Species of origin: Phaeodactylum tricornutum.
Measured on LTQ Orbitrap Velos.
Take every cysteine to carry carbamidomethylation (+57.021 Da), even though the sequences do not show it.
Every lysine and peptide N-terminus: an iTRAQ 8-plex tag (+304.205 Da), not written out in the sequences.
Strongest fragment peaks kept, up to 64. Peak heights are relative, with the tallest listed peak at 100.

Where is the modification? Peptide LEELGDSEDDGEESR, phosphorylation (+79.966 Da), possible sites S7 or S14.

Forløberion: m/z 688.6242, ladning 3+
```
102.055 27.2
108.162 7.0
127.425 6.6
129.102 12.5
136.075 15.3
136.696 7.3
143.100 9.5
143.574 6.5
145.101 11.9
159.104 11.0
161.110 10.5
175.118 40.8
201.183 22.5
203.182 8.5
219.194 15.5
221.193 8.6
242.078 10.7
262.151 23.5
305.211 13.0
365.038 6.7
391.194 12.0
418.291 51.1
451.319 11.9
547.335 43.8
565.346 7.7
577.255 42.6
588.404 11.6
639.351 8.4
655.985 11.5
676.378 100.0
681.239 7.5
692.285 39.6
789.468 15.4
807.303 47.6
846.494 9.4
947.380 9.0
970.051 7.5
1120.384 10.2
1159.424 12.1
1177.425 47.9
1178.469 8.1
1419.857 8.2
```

Placement on S7 fits y5 at 577.255, y6 at 692.285 and y7 at 807.303; placement on S14 does not. The peptide is LEELGDS[Phospho]EDDGEESR; the site is S7.

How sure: confident, 99%
Interpreted peaks: y1 = 175.118, y2 = 262.151, y3 = 391.194, y5 = 577.255, y6 = 692.285, y7 = 807.303, b1 = 418.291, b2 = 547.335, b3 = 676.378, b4 = 789.468, b5 = 846.494, y10-H3PO4 = 1120.384, y11-H3PO4 = 1177.425, Imm-E = 102.055, whole tag = 305.211